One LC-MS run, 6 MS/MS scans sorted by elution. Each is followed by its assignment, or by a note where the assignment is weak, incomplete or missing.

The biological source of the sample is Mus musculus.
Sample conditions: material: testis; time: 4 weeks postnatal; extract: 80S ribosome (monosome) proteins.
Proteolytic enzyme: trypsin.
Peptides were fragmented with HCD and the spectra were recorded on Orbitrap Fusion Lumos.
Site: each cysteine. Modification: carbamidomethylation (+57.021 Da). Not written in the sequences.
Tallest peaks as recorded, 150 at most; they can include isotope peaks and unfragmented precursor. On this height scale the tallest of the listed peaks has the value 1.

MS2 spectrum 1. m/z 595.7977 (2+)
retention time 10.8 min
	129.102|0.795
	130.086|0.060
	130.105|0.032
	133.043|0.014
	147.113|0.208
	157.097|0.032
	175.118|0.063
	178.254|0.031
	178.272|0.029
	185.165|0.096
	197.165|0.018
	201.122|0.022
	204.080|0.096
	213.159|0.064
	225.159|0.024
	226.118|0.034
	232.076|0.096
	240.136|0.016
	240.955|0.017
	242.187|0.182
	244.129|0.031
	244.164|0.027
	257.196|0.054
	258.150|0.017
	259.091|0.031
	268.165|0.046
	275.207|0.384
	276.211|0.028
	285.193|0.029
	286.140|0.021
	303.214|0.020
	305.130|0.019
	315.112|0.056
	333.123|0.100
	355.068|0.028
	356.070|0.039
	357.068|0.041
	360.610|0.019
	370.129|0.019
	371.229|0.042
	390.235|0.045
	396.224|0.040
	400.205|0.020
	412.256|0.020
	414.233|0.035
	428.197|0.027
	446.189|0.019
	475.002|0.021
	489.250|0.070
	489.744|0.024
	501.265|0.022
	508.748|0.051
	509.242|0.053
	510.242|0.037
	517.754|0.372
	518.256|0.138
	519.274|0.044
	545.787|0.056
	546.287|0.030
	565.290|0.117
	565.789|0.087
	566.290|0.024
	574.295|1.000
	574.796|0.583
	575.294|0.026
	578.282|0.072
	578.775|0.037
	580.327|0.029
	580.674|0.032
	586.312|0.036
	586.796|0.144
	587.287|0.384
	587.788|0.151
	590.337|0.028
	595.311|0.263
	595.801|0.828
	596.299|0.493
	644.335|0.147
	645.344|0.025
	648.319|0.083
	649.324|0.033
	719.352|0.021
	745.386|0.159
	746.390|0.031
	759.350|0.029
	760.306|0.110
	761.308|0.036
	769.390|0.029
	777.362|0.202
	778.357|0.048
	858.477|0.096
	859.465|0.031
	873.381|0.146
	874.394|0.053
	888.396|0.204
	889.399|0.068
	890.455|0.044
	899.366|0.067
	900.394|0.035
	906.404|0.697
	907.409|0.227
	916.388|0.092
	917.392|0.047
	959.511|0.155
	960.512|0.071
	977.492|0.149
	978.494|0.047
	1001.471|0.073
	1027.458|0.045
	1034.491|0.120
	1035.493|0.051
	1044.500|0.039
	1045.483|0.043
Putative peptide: (carb)-LKEEEEDKK 85%
Calculated mass: 1189.5826 Da | Error: -1.5 ppm | Explained intensity: 54% | Taxon: Mus musculus | Residues the ladder does not order: none
Marked peaks:
595.801: p^2
129.102: a(1)
906.404: y(7)
596.299: p^2 M+1
275.207: y(2)
587.287: p-17^2
517.754: y(8)^2
907.409: y(7) M+1
147.113: y(1)
888.396: y(7)-18
777.362: y(6)
587.788: p-17^2 M+1
586.796: p-18^2
518.256: y(8)^2 M+1
1034.491: y(8)
916.388: b(7)
648.319: y(5)
889.399: y(7)-18 M+1
899.366: b(7)-17
130.086: y(1)-17
257.196: a(2)
509.242: y(8)-17^2
508.748: y(8)-18^2
1035.493: y(8) M+1
917.392: b(7) M+1
268.165: b(2)-17
1027.458: b(8)-17
390.235: y(3)
519.274: y(4)
396.224: b(3)-18
414.233: b(3)
649.324: y(5) M+1
157.097: b(1)
130.105: a(1) M+1
244.129: int. DK
259.091: int. EE
759.350: y(6)-18
285.193: b(2)
276.211: y(2) M+1
501.265: y(4)-18

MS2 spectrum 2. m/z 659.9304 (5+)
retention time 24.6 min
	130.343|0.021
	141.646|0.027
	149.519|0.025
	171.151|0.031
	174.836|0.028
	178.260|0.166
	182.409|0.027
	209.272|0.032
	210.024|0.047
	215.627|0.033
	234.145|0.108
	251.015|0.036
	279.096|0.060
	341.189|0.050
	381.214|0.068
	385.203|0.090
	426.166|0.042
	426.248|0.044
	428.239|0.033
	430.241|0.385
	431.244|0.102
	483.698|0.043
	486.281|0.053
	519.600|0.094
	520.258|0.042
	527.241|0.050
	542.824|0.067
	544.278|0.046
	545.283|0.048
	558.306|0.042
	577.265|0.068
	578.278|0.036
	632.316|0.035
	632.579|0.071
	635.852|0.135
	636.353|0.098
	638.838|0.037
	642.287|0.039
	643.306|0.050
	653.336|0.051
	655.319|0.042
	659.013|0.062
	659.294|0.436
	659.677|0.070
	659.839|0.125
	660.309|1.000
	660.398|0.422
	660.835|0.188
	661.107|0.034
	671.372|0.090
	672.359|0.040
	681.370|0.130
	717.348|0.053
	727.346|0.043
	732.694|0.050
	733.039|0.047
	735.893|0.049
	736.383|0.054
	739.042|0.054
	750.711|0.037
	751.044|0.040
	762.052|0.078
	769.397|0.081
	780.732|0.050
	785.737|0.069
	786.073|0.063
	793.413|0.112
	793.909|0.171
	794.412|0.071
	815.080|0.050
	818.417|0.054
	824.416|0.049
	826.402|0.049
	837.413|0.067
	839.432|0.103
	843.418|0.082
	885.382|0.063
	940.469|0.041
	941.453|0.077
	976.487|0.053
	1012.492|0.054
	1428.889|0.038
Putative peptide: GPARPRPAPAIGEAEDKENQQAAN(deam)GPNQPSAR 80%
Marked peaks:
430.241: y(4)
793.909: b(16)^2 M+1
635.852: b(13)^2
793.413: b(16)^2
431.244: y(4) M+1
636.353: b(13)^2 M+1
385.203: y(7)^2
671.372: b(14)^2
769.397: y(7)
762.052: b(22)^3
941.453: y(9)
794.412: b(16)^2 M+2
785.737: b(23)^3
542.824: b(11)^2
786.073: b(23)^3 M+1
1012.492: y(10)
486.281: b(10)^2
826.402: y(8)
735.893: b(15)^2
727.346: y(14)^2
558.306: y(5)
655.319: y(6)-17
215.627: y(4)^2

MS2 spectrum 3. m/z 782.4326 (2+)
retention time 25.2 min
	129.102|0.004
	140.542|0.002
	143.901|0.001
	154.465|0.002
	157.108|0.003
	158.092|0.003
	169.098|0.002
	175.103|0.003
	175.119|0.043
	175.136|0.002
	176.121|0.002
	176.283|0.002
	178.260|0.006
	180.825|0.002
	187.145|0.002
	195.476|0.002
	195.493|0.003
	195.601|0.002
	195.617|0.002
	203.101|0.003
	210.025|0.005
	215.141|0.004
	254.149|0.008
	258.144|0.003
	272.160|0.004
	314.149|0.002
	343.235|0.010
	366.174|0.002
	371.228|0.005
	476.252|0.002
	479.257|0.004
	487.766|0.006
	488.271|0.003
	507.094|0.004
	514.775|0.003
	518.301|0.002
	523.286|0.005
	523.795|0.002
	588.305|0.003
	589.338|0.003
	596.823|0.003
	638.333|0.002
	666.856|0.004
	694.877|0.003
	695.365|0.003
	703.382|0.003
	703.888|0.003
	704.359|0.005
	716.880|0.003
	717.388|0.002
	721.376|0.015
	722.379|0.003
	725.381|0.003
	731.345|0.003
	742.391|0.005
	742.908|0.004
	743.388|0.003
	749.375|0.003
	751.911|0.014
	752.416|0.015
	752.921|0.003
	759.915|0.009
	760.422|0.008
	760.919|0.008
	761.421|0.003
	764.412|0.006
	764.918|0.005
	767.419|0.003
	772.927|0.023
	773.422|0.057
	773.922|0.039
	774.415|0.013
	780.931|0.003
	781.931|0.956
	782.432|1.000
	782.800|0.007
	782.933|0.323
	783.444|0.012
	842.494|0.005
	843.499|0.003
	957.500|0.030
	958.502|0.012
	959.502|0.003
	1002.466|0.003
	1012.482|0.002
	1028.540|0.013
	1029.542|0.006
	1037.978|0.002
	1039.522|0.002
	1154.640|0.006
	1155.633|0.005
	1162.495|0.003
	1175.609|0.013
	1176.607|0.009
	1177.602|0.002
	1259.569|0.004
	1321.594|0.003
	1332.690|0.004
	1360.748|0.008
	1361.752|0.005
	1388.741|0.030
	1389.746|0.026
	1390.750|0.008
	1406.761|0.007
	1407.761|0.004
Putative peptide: LTGVFAPRPSAGPHR selected as M+1 99%
Calculated mass: 1561.8477 Da | Explained intensity: 92% | Taxon: Mus musculus | Residues the ladder does not order: P7-R8, P9-G12, P13-H14
Marked peaks:
782.432: p^2 M+1
781.931: p^2
782.933: p^2 M+2
773.422: p-17^2
175.119: y(1)
773.922: p-17^2 M+1
1388.741: b(14)
957.500: y(9)-17
1389.746: b(14) M+1
772.927: p-18^2
721.376: y(7)
1028.540: y(10)-17
1175.609: y(11)-17
958.502: y(9)-17 M+1
343.235: a(4)
1176.607: y(11)-17 M+1
1390.750: b(14) M+2
1360.748: a(14)
254.149: b(3)-18
487.766: y(9)^2
1154.640: b(12)
1029.542: y(10)-17 M+1
842.494: b(8)
371.228: b(4)
1361.752: a(14) M+1
704.359: y(7)-17
1155.633: b(12) M+1
523.286: y(10)^2
272.160: b(3)
479.257: y(9)-17^2
215.141: b(2)
722.379: y(7) M+1
488.271: y(9)^2 M+1
843.499: b(8) M+1
694.877: b(14)^2
959.502: y(9)-17 M+2
588.305: y(11)-17^2
157.108: y(1)-18
589.338: b(6)
514.775: y(10)-17^2
725.381: y(14)^2
596.823: y(11)^2
158.092: y(1)-17
716.880: y(14)-17^2
258.144: int. TGV
187.145: a(2)
176.121: y(1) M+1
717.388: y(14)-17^2 M+1
1177.602: y(11)-17 M+2
518.301: b(5)
169.098: int. AP

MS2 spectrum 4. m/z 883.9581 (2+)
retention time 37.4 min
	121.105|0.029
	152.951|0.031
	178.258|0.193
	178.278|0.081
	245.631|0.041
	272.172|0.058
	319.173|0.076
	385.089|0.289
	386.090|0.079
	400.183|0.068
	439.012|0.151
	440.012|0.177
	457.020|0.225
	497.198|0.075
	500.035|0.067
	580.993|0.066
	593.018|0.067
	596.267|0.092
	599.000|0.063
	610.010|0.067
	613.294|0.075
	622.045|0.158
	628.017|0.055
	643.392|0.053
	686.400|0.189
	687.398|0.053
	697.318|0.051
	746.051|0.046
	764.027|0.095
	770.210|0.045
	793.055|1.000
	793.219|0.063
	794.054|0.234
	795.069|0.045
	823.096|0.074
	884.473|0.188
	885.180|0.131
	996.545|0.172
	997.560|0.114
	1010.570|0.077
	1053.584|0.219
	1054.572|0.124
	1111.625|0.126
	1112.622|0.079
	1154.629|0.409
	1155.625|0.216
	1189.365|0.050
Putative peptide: GAEAANVTGPGGVPVK(carb)GSR 35%
Marked peaks:
1154.629: y(12)
1053.584: y(11)
1155.625: y(12) M+1
686.400: y(6)
596.267: b(7)-17
319.173: y(3)
497.198: b(6)-17
613.294: b(7)
400.183: b(5)
687.398: y(6) M+1
697.318: b(8)-17

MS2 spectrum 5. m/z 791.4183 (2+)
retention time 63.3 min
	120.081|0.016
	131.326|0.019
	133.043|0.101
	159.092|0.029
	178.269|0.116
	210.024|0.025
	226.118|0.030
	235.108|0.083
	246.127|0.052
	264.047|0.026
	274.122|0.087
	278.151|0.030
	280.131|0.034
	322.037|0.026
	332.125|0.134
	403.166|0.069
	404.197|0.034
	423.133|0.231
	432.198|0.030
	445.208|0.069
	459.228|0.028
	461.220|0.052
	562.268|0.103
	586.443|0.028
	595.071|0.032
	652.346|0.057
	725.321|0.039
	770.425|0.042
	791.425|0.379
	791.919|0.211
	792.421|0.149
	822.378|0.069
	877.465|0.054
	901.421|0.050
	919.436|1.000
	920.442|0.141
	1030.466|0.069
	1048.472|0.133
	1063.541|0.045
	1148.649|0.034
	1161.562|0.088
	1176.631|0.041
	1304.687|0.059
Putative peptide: (carb)-QNRPIPQWIQMK 35%
Marked peaks:
1304.687: b(10)
652.346: b(5)
877.465: b(7)
1063.541: b(8)
1176.631: b(9)
278.151: y(2)
159.092: immonium W

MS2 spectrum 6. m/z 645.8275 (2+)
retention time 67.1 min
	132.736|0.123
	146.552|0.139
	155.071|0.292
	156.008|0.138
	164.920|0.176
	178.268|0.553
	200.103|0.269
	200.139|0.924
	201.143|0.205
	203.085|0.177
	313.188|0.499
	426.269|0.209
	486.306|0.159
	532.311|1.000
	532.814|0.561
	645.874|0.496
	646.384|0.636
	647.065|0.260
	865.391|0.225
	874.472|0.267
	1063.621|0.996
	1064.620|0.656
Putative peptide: (carb)-GVLLYGPPGCSK 40%
Marked peaks:
313.188: b(3)
200.103: b(2)
865.391: y(8)
426.269: b(4)